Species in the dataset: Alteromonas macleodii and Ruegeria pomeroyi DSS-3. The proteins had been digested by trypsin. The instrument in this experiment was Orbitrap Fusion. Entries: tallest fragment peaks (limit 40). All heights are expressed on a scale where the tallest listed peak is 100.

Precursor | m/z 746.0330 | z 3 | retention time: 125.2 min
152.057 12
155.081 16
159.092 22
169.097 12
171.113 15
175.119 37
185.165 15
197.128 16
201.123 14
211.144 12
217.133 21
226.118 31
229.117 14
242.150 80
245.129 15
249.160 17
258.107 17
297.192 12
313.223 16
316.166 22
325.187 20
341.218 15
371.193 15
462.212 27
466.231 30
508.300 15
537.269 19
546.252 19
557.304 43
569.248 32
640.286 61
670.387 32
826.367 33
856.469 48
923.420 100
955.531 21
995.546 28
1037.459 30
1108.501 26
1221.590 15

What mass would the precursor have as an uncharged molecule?
The value is 2235.077 Da, the product of (m/z − 1.00728) and 3.

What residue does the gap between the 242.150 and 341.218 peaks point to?
gap=99.068; residue=valine (V); residue mass=99.068

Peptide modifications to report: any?
The answer is yes: carbamidomethylation on C18.

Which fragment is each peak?
175.119: y1 +R
569.248: y4 +YC(cam)A
640.286: y5 +A
826.367: y6 +W
923.420: y7 +P
462.212: y7++
1037.459: y8 +N
1108.501: y9 +A
1221.590: y10 +I
242.150: b3 +GAL
341.218: b4 +V
313.223: a4
201.123: int(VE-CO)
217.133: int(PF-CO)
229.117: int(VE)
245.129: int(PF)
316.166: int(PFA)
546.252: int(PFATE)
159.092: Imm-W

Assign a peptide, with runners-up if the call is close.
GALVEPFATEIANPWAYC(cam)AR
Estimated probability: 99%
Other candidates: none

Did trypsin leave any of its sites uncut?
It has none.

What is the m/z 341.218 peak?
The peak at m/z 341.218 is the ion b4, which here means the first 4 residues (GALV), charge 1+.

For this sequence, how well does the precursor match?
The theoretical m/z is 746.0334, which gives an error of -0.5 ppm.